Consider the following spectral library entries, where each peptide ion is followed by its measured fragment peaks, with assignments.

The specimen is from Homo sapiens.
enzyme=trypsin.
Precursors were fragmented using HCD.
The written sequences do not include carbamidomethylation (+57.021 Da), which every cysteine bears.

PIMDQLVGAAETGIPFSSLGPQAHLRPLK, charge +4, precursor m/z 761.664
{120.081, 27%} "F immonium" | {129.102, 12%} "y1-H2O" | {130.086, 5%} "y1-NH3" | {136.076, 15%} | {143.118, 5%} "int(GI-CO)" | {147.113, 9%} "y1" | {155.081, 4%} "int(GP)" | {159.092, 5%} |
{169.134, 4%} | {171.113, 5%} "int(GI)" | {173.129, 8%} "int(SL-CO)" | {175.119, 9%} | {183.149, 11%} "a2" | {185.165, 5%} | {187.144, 7%} | {197.128, 7%} |
{201.087, 6%} "int(AE)" | {201.124, 7%} "int(SL)" | {211.144, 10%} "b2" | {213.087, 4%} | {215.139, 5%} | {217.134, 15%} "int(PF-CO)" | {227.176, 5%} | {228.134, 5%} "int(VGA)" |
{233.165, 4%} | {244.165, 5%} | {245.129, 8%} "int(PF)" | {251.150, 4%} "int(HL)" | {284.124, 6%} | {332.160, 6%} "int(PFS)" | {357.250, 8%} "y3" | {375.135, 4%} "int(MDQ)" |
{399.217, 6%} | {401.182, 4%} | {427.726, 7%} | {444.235, 4%} | {457.207, 7%} "b4" | {463.246, 6%} | {498.763, 5%} | {501.258, 4%} |
{502.255, 7%} | {513.351, 5%} "y4" | {530.327, 4%} "y9++" | {541.607, 4%} | {549.983, 15%} "y15+++" | {558.838, 6%} "y10++" | {585.267, 10%} "b5" | {587.283, 5%} |
{615.376, 4%} "y11++" | {626.439, 9%} "y5" | {633.309, 6%} | {646.353, 4%} | {658.897, 4%} "y12++" | {659.395, 5%} "y12++ isotope" | {670.357, 4%} "a6" | {680.448, 14%} |
{698.352, 19%} "b6" | {702.411, 20%} "y13++" | {751.412, 5%} | {755.371, 4%} | {763.493, 9%} "y6" | {774.399, 4%} | {775.947, 11%} "y14++" | {781.504, 10%} |
{797.422, 15%} "b7" | {812.411, 4%} | {815.479, 6%} "y15-H2O++" | {815.970, 6%} "y15-NH3++" | {824.470, 100%} "y15++" | {826.453, 4%} "a8" | {851.431, 4%} | {854.443, 10%} "b8" |
{881.508, 5%} | {888.444, 4%} | {894.582, 6%} | {908.410, 6%} | {909.539, 12%} "y17++" | {910.026, 11%} | {914.479, 4%} | {925.480, 14%} "b9" |
{937.479, 5%} | {960.049, 7%} "y18++" | {965.476, 4%} | {996.522, 9%} "b10" | {1001.542, 4%} | {1009.518, 4%} | {1022.503, 5%} | {1024.574, 5%} "y19++" |
{1059.646, 11%} "y9" | {1060.666, 8%} | {1061.098, 4%} | {1116.673, 24%} "y10" | {1118.665, 4%} | {1124.602, 5%} | {1125.581, 4%} "b11" | {1229.748, 4%} "y11" |
{1266.630, 4%} | {1283.624, 6%} "b13" | {1647.943, 5%} "y15" | {1648.936, 5%} "y15 isotope"
How sure: confident, 99%